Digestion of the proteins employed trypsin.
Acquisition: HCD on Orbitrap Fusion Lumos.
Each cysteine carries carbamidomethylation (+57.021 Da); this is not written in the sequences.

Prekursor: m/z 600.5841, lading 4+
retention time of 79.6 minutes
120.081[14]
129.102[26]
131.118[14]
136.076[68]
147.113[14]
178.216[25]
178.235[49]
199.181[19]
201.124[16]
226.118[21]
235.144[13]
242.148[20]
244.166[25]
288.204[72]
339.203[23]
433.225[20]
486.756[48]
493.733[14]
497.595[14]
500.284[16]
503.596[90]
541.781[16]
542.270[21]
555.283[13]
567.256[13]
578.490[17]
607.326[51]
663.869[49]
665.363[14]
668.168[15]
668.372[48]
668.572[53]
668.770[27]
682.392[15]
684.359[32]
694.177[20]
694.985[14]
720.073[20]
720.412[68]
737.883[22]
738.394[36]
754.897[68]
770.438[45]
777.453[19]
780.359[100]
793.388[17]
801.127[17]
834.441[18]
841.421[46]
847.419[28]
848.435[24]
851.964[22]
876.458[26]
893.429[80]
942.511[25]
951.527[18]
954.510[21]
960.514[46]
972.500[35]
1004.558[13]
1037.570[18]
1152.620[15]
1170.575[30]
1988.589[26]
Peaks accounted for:
136.076: imm(Y)
288.204: y2
339.203: int IQP
486.756: y8++
500.284: y4
541.781: y9-H2O++
542.270: y9-NH3++
607.326: y10++
663.869: y11++
668.372: y17+++
684.359: b7
720.412: y12++
738.394: y6
847.419: b8
960.514: b9
972.500: y8
Top candidate: VPLSAN(deam)TYLLLIQPHHTPDLR
Match confidence: highly likely, 85%
Modified residues: deamidation on N6
Molecular formula: C110H175N29O31
Precursor mass error: +2.7 ppm
Intensity explained: 34%
Bonds covered: 10 of 20
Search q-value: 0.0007
Neutral mass: 2398.307 Da
Stretches of unproven order: V1-S4, A5-T7, I12-Q13, P14-H15, H16-T17, P18-D19, L20-R21